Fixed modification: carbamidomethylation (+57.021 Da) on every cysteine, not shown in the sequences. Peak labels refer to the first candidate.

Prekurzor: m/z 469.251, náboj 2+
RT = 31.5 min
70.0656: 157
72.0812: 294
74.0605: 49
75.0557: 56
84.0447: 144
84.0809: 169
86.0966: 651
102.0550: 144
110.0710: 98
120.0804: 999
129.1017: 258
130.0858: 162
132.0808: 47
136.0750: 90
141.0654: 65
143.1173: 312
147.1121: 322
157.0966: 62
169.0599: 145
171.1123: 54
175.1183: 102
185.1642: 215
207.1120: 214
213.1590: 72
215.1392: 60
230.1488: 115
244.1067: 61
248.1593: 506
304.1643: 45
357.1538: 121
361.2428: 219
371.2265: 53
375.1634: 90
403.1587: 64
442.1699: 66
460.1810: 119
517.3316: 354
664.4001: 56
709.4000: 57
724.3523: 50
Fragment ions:
y1	147.1121
y2	248.1593
y3	361.2428
y5	517.3316
y6	664.4001
y1-H2O	129.1017
y1-NH3	130.0858
y2-H2O	230.1488
b2-H2O	169.0599
b4-H2O	403.1587
b5-H2O	460.1810
a1	102.0550
GV internal	157.0966
VI-CO internal	185.1642
VI internal	213.1590
IT internal	215.1392
FGV internal	304.1643
GVIT internal	371.2265
imm. V	72.0812
imm. T	74.0605
imm. E-H2O	84.0447
imm. K-NH3	84.0809
imm. L/I	86.0966
imm. F	120.0804
Match: EGSFGVITK (99%)
Modifications: none | Bond coverage: 5 of 8 | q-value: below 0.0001 | Protein match: ATP citrate lyase, alpha subunit (aclA, A0A0K2G940) | Observed mass: 936.487 Da | Stretches of unproven order: E1-S3, G5-V6

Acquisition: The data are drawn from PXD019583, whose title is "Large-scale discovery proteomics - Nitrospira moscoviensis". The sample was prepared from Nitrospira moscoviensis. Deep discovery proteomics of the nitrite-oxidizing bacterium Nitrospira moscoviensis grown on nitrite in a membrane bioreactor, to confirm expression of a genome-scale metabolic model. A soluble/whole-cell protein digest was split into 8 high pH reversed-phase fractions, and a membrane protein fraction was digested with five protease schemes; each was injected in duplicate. The protease here was trypsin. Instrument used: Q Exactive.